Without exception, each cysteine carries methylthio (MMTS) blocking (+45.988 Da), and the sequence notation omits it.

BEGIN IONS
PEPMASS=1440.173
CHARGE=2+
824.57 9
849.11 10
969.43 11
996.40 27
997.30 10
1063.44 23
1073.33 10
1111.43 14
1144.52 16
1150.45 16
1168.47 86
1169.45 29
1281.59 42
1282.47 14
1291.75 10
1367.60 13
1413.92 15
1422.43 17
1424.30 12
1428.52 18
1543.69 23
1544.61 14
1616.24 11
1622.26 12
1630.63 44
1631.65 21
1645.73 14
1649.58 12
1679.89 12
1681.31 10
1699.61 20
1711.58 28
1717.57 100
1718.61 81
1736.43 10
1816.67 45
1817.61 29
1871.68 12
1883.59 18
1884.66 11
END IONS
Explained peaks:
- 996.40: y9
- 1111.43: y10 +D
- 1168.47: y11 +G
- 1281.59: y12 +I
- 1428.52: y13 +F
- 1543.69: y14 +D
- 1630.63: y15 +S
- 1717.57: y16 +S
- 1816.67: y17 +V
- 1073.33: y20++ +DDV
- 849.11: b8
- 1063.44: b10 +DV
- 1711.58: b16
- 1883.59: b18 +GD
- 1150.45: y11-H2O
- 1699.61: y16-H2O
- 1144.52: b11-H2O
- 997.30: y9 isotope
- 1169.45: y11 isotope
- 1282.47: y12 isotope
- 1544.61: y14 isotope
- 1631.65: y15 isotope
- 1718.61: y16 isotope
- 1817.61: y17 isotope
- 1884.66: b18 isotope
Plausible peptides:
  GILGYTEDDVVSSDFIGDTQSSIFDAK [highly likely, 90%]
Monoisotopic mass: 2878.3396 Da; Matched intensity: 81%; Bond coverage: 11 of 26; Protein's organism: Bemisia tabaci; Observed mass: 2878.331 Da

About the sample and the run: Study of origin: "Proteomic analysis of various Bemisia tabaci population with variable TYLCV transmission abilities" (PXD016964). Species: Bemisia tabaci. Conditions of this sample: material: whole adult insects; medium: cotton seedlings. The proteins underwent trypsin digestion. Note that the instrument was LTQ Orbitrap Velos. Expect fragment mass errors of up to 0.5 m/z.